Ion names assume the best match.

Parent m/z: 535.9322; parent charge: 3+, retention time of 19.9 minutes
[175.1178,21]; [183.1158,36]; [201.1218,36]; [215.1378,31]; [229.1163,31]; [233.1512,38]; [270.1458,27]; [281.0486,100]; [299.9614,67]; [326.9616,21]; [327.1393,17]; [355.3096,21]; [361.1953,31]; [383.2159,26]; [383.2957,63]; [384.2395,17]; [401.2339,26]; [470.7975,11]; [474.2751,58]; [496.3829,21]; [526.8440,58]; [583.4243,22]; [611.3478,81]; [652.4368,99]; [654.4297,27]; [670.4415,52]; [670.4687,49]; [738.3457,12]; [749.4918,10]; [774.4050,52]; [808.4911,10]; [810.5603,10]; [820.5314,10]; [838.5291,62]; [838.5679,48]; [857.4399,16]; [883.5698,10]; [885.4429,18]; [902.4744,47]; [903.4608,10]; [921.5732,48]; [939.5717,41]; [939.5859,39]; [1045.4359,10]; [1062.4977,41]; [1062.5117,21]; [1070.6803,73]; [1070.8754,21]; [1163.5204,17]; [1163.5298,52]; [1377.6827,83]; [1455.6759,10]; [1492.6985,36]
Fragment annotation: {"y1": 175.1178, "y2": 361.1953, "y3": 474.2751, "y4": 611.3478, "y5": 774.4050, "y6": 902.4744, "y7": 1062.4977, "y8": 1163.5298, "y10": 1377.6827, "y11": 1492.6985, "b2": 229.1163, "y6-NH3": 885.4429, "y11-NH3 2+": 738.3457, "a2": 201.1218}
Peptide candidates:
* IDTLTC(cam)QYHLWR (0.99)
Modified residues: carbamidomethylation on C6 | Share of listed intensity explained: 32% | Measured neutral mass: 1604.775 Da

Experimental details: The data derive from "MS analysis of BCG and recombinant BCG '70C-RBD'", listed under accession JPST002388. The study checks expression of a recombinant fusion protein (MPB70 C-terminal region with the SARS-CoV-2 spike receptor-binding domain) in Mycobacterium bovis BCG. Culture filtrate and cell lysate of parental BCG and recombinant BCG 70C-RBD were separated by SDS-PAGE, and bands near 40 and 60 kDa were analysed by LC-MS/MS. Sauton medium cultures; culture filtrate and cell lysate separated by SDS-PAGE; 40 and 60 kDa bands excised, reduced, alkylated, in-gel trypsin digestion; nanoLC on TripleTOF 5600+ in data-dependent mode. Conditions of this sample: organism: Mycobacterium bovis BCG; medium: Sauton medium; extract: SDS-PAGE gel band, in-gel trypsin digest. Enzyme: trypsin. Analysis was carried out on TripleTOF 5600.